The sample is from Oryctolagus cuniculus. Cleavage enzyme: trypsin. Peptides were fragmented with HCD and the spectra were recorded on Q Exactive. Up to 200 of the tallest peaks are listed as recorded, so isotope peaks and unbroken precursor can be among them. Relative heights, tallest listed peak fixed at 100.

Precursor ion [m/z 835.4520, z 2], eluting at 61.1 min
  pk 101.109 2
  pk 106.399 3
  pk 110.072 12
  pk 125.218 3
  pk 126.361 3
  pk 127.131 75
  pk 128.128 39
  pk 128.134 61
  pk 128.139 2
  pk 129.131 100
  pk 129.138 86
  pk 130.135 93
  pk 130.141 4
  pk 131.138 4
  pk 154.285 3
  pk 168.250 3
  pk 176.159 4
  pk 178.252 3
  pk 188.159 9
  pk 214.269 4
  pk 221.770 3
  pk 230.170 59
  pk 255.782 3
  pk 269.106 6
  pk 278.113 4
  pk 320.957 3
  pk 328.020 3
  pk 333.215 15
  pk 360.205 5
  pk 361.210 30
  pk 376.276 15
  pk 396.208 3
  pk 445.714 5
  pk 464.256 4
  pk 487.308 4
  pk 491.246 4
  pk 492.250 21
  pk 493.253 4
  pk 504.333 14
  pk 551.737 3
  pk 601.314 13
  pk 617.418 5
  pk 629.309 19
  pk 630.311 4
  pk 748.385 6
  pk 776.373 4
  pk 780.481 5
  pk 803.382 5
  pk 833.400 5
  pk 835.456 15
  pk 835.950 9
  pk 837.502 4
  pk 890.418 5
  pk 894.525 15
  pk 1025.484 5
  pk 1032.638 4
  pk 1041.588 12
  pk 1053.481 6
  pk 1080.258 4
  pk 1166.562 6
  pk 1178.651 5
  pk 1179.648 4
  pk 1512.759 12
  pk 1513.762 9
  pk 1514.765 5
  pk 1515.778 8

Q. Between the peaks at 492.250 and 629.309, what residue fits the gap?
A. Gap 137.059: histidine (H), residue mass 137.059.

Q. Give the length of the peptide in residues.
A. The peptide is 10 residues long.

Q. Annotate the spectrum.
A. immonium H (110.07), tag reporter (127.13), tag reporter (128.13), tag reporter (128.13), tag reporter (128.14), tag reporter (129.13), tag reporter (129.14), tag reporter (130.14), tag reporter (130.14), tag reporter (131.14), intact tag (230.17), int MH (269.11), int GGY (278.11), a1 (333.22), b1 (361.21), y1 (376.28), b6++ (445.71), a2 (464.26), y2-NH3 (487.31), b2 (492.25), b2 isotope (493.25), y2 (504.33), a3 (601.31), y3 (617.42), b3 (629.31), b3 isotope (630.31), a4 (748.39), b4 (776.37), y4 (780.48), b5 (833.40), y5 (837.50), b6 (890.42), y6 (894.53), a7 (1025.48), y7 (1041.59), b7 (1053.48), b8 (1166.56), y8 (1178.65), y8 isotope (1179.65)

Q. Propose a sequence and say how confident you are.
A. [TMT6plex]-MMHFGGYIQK[TMT6plex]
Chance of being right: 0.99

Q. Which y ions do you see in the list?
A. y1, y2, y3, y4, y5, y6, y7 and y8.

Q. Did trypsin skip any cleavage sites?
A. No site was missed.

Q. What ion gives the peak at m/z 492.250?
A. Peak at m/z 492.250, assigned b2: the first 2 residues (MM), charge 1+.

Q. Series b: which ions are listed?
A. b1, b2, b3, b4, b5, b6, b7 and b8.